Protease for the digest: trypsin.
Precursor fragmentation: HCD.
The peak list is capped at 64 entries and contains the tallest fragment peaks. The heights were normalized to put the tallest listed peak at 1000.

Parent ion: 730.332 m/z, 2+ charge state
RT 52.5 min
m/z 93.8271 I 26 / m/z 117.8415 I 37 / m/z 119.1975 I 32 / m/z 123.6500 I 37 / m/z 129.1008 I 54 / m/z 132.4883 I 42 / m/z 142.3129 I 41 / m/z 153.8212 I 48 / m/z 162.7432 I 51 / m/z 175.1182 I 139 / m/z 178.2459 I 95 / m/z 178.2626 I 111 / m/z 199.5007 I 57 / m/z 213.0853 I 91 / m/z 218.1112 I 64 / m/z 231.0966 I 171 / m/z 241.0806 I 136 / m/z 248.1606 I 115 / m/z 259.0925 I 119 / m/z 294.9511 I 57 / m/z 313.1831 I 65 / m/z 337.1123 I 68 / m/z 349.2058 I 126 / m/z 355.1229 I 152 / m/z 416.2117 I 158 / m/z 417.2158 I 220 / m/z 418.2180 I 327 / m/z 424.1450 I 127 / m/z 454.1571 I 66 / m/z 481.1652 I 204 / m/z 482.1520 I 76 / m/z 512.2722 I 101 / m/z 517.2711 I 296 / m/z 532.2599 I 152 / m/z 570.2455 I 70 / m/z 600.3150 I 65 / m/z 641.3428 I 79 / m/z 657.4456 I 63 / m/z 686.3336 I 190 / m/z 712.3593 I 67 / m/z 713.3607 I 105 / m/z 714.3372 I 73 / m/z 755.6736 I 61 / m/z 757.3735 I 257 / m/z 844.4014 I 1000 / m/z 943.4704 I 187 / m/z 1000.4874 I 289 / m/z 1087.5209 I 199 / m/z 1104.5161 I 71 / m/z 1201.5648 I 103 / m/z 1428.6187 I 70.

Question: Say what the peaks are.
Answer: y8 (844.4014), y10 (1000.4874), y7 (757.3735), y11 (1087.5209), y6 (686.3336), y9 (943.4704), a2 (231.0966), b3-18 (355.1229), b2-18 (241.0806), y3 (349.2058), b2 (259.0925), y2 (248.1606), y12 (1201.5648), y4 (512.2722), y1-18 (129.1008)

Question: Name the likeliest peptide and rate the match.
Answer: EENSGVSASSYTTK (confidence 99%)

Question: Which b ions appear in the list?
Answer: b2.

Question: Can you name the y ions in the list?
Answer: y2, y3, y4, y6, y7, y8, y9, y10, y11 and y12.

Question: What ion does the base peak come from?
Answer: m/z 844.4014: y8, the last 8 residues (SASSYTTK), charge 1+.

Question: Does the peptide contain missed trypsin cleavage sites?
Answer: The peptide contains none.